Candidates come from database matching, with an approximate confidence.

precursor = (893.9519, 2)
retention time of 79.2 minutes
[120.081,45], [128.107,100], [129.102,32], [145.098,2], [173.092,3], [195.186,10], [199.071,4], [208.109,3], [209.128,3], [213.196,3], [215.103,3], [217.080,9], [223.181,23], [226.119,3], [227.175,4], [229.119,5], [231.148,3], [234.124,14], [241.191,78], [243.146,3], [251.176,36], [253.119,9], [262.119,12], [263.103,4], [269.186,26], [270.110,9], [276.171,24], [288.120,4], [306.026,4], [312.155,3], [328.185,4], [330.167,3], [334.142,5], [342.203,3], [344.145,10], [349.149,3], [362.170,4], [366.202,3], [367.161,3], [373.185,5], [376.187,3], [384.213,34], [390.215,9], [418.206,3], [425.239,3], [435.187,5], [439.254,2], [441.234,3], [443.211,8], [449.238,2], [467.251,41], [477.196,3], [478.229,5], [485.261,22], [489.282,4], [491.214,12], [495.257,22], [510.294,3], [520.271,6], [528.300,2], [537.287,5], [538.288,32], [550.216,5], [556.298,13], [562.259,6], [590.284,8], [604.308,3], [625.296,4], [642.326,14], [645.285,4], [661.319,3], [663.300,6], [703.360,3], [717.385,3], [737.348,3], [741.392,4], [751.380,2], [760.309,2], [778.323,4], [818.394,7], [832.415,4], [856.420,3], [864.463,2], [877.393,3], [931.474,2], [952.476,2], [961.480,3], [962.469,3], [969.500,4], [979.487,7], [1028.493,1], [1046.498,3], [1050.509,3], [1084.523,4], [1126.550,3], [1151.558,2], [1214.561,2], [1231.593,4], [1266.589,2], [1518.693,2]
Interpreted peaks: 120.081 (F immonium); 128.107 (a1+); 145.098 (internal-TA-CO); 173.092 (internal-TA); 199.071 (internal-DT-H2O); 215.103 (internal-DV); 217.080 (internal-DT); 229.119 (internal-LD); 234.124 (internal-NF-CO); 241.191 (a2+); 243.146 (internal-KN); 251.176 (b2-H2O+); 253.119 (y2+); 262.119 (internal-NF); 263.103 (internal-FD); 269.186 (b2+); 270.110 (internal-DTA-H2O); 276.171 (internal-FK); 288.120 (internal-DTA); 312.155 (internal-LDT-H2O); 328.185 (internal-LDV); 330.167 (internal-LDT); 334.142 (internal-AFD); 344.145 (internal-DLD); 349.149 (y3-H2O+); 362.170 (internal-DVF); 366.202 (b3-H2O+); 367.161 (y3+); 376.187 (internal-FDL); 384.213 (b3+); 390.215 (internal-FKN); 435.187 (internal-DTAF); 443.211 (internal-DLDV); 467.251 (b4-H2O+); 478.229 (y4-NH3+); 485.261 (b4+); 489.282 (internal-VFKN); 491.214 (internal-FDLD); 495.257 (y4+); 528.300 (a5+); 538.288 (b5-H2O+); 556.298 (b5+); 625.296 (y5-NH3+); 642.326 (y5+); 703.360 (b6+); 741.392 (y6+); 818.394 (b7+); 832.415 (b14-H2O++); 856.420 (y7+); 931.474 (b8+); 952.476 (y8-NH3+); 969.500 (y8+); 1028.493 (b9-H2O+); 1046.498 (b9+); 1084.523 (y9+); 1214.561 (y10-NH3+); 1231.593 (y10+)
Best match: (ac)-LLDTAFDLDVFKNFS (0.90)
Formula: C84H123N17O26; Theoretical neutral mass: 1785.8825 Da; Precursor error: +3.8 ppm; Intensity explained: 78%; Bonds covered: 12 of 14; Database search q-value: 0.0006; Source protein: 2-oxoglutarate dehydrogenase complex component E1 (OGDH, Q02218); Precursor neutral mass: 1785.889 Da; Stretches of unproven order: L1-L2, F14-S15

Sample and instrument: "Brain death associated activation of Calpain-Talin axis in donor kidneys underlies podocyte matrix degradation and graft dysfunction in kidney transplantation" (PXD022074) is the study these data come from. Organism(s): Homo sapiens. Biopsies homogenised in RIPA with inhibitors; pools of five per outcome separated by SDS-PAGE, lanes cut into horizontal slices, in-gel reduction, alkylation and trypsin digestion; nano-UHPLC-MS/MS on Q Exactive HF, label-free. Recorded for this sample: run type: fraction series; material: kidney cortex biopsy, pooled; fraction: gel slice 07. The peptides result from digestion with trypsin. MS instrument: Q Exactive HF.